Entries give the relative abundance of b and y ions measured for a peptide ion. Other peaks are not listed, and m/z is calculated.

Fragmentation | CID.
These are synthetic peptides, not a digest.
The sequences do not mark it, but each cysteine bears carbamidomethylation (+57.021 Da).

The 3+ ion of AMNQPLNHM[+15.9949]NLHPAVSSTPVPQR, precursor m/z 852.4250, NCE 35
1585.736/1 <b14>
1514.699/1 <b13>
1502.807/1 <y14>
1417.646/9 <b12>
1280.587/11 <b11>
1275.680/8 <y12>
1242.615/3 <y22++>
1167.503/5 <b10>
1138.621/99 <y11>
1078.522/13 <b20++>
1056.044/100 <y19++>
1053.460/4 <b9>
1041.569/11 <y10>
1028.988/1 <b19++>
1007.518/11 <y18++>
980.462/6 <b18++>
970.532/13 <y9>
950.976/10 <y17++>
906.425/6 <b8>
893.954/12 <y16++>
886.422/8 <b16++>
871.463/30 <y8>
842.906/71 <b15++>
825.425/54 <y15++>
793.372/16 <b14++>
784.431/11 <y7>
769.366/10 <b7>
757.853/5 <b13++>
751.907/9 <y14++>
709.327/63 <b12++>
697.399/11 <y6>
655.323/7 <b6>
638.344/8 <y12++>
596.352/16 <y5>
584.255/5 <b10++>
569.814/21 <y11++>
542.239/2 <b5>
527.234/2 <b9++>
521.288/3 <y10++>
499.299/2 <y4>
453.716/1 <b8++>
445.186/6 <b4>
436.235/2 <y8++>
400.230/6 <y3>
317.128/3 <b3>
303.178/1 <y2>
298.679/1 <y5++>
250.153/1 <y4++>

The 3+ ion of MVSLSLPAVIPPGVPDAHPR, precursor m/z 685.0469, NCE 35
1535.869/1 <y15>
1422.785/1 <y14>
1361.786/1 <b14>
1262.718/1 <b13>
1205.696/1 <b12>
1155.627/1 <y11>
1108.643/1 <b11>
1042.543/14 <y10>
1011.591/4 <b10>
961.547/4 <y19++>
945.490/3 <y9>
940.011/1 <b19++>
912.012/56 <y18++>
898.507/3 <b9>
891.485/1 <b18++>
868.496/6 <y17++>
848.437/1 <y8>
811.954/25 <y16++>
799.438/2 <b8>
791.416/1 <y7>
768.438/14 <y15++>
728.401/1 <b7>
711.896/100 <y14++>
692.347/4 <y6>
663.370/5 <y13++>
631.348/15 <b6>
627.851/3 <y12++>
595.295/7 <y5>
578.317/7 <y11++>
521.775/54 <y10++>
518.264/3 <b5>
480.268/2 <y4>
473.249/2 <y9++>
431.232/1 <b4>
409.231/1 <y3>
396.212/1 <y7++>
346.677/1 <y6++>
318.148/1 <b3>
272.172/2 <y2>
231.116/3 <b2>
205.119/1 <y3++>

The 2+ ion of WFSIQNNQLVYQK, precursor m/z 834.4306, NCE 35
1521.749/7 <b12>
1481.775/1 <y12>
1393.690/7 <b11>
1334.706/63 <y11>
1247.674/21 <y10>
1230.627/42 <b10>
1134.590/65 <y9>
1131.558/10 <b9>
1018.474/4 <b8>
1006.532/53 <y8>
892.489/21 <y7>
890.416/3 <b7>
778.446/15 <y6>
776.373/5 <b6>
741.391/7 <y12++>
667.857/13 <y11++>
662.330/10 <b5>
650.387/19 <y5>
624.341/3 <y10++>
567.799/9 <y9++>
537.303/38 <y4>
534.271/2 <b4>
438.235/100 <y3>
421.187/12 <b3>
334.155/12 <b2>
275.171/9 <y2>

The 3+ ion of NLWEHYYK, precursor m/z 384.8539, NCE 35
1006.442/1 <b7>
925.420/1 <y6>
843.378/1 <b6>
739.341/1 <y5>
680.315/1 <b5>
610.298/2 <y4>
543.256/1 <b4>
519.756/25 <y7++>
503.725/1 <b7++>
473.239/2 <y3>
463.214/100 <y6++>
422.193/1 <b6++>
414.214/2 <b3>
370.174/26 <y5++>
340.661/2 <b5++>
310.176/3 <y2>
305.653/3 <y4++>
237.123/1 <y3++>
228.134/15 <b2>
147.113/1 <y1>

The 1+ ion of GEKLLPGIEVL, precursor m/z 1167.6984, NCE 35
1110.677/1 <y10>
1036.604/60 <b10>
981.634/8 <y9>
937.535/22 <b9>
853.539/1 <y8>
808.493/33 <b8>
740.455/20 <y7>
695.409/4 <b7>
638.387/3 <b6>
627.371/100 <y6>
541.334/11 <b5>
530.318/1 <y5>
473.297/1 <y4>
428.250/2 <b4>
360.213/1 <y3>

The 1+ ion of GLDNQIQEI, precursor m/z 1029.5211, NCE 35
898.427/100 <b8>
859.416/4 <y7>
769.384/33 <b7>
744.389/5 <y6>
641.325/44 <b6>
630.346/15 <y5>
528.241/16 <b5>
502.287/4 <y4>
400.183/3 <b4>
389.203/4 <y3>

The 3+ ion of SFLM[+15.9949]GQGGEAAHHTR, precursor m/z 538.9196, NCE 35
1120.524/1 <y11>
1065.467/1 <b11>
994.430/1 <b10>
935.444/1 <y9>
923.393/1 <b9>
878.423/1 <y8>
794.350/1 <b8>
737.329/1 <b7>
720.820/2 <b14++>
692.359/4 <y6>
680.307/2 <b6>
670.296/4 <b13++>
634.283/100 <y12++>
621.322/1 <y5>
560.766/81 <y11++>
552.249/3 <b5>
550.284/2 <y4>
532.255/6 <y10++>
495.227/15 <b4>
468.226/17 <y9++>
439.715/6 <y8++>
413.226/3 <y3>
411.204/1 <y7++>
348.192/11 <b3>
346.683/3 <y6++>
311.164/1 <y5++>
276.167/1 <y2>
275.646/1 <y4++>
235.108/19 <b2>
207.116/25 <y3++>
175.119/1 <y1>

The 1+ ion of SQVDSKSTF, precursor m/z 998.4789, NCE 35
911.447/1 <y8>
833.400/75 <b8>
783.388/24 <y7>
732.352/100 <b7>
684.320/26 <y6>
645.320/43 <b6>
569.293/49 <y5>
517.225/47 <b5>
482.261/24 <y4>
430.193/20 <b4>
354.166/1 <y3>
315.166/8 <b3>

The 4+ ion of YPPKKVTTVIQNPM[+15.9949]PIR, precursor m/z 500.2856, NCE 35
1127.682/1 <b10>
1014.598/1 <b9>
984.530/1 <y8>
915.530/1 <b8>
912.508/1 <b16++>
871.445/1 <y7>
855.966/1 <b15++>
820.979/1 <y14++>
814.482/1 <b7>
807.440/1 <b14++>
743.387/1 <y6>
733.922/1 <b13++>
713.434/1 <b6>
692.884/2 <y12++>
685.396/100 <b12++>
643.350/1 <y11++>
629.344/6 <y5>
628.374/7 <b11++>
614.366/1 <b5>
612.357/1 <y16+++>
608.674/1 <b16+++>
592.826/1 <y10++>
580.006/1 <y15+++>
570.980/1 <b15+++>
564.345/1 <b10++>
542.303/1 <y9++>
538.629/24 <b14+++>
532.291/3 <y4>
507.803/2 <b9++>
492.768/1 <y8++>
489.617/8 <b13+++>
486.271/1 <b4>
457.266/7 <b12+++>
436.226/1 <y7++>
419.252/1 <b11+++>
407.745/1 <b7++>
385.256/22 <y3>
376.566/1 <b10+++>
372.197/1 <y6++>
358.176/1 <b3>
357.221/1 <b6++>
315.176/79 <y5++>
307.687/1 <b5++>
305.848/1 <b8+++>
288.203/1 <y2>
272.166/1 <b7+++>
266.649/1 <y4++>
261.123/1 <b2>
238.483/1 <b6+++>
205.460/1 <b5+++>
193.132/1 <y3++>
175.119/1 <y1>
144.605/1 <y2++>

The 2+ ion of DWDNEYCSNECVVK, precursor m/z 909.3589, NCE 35
1671.605/19 <b13>
1572.537/10 <b12>
1516.604/12 <y12>
1473.468/4 <b11>
1401.577/15 <y11>
1313.438/12 <b10>
1287.534/16 <y10>
1184.395/3 <b9>
1158.492/93 <y9>
1070.352/6 <b8>
995.428/100 <y8>
983.320/15 <b7>
851.845/6 <y13++>
835.398/61 <y7>
823.289/29 <b6>
758.806/11 <y12++>
748.366/19 <y6>
701.292/4 <y11++>
660.226/44 <b5>
644.271/2 <y10++>
634.323/14 <y5>
579.750/1 <y9++>
531.183/5 <b4>
505.280/24 <y4>
418.203/1 <y7++>
417.140/5 <b3>
345.250/5 <y3>
302.114/6 <b2>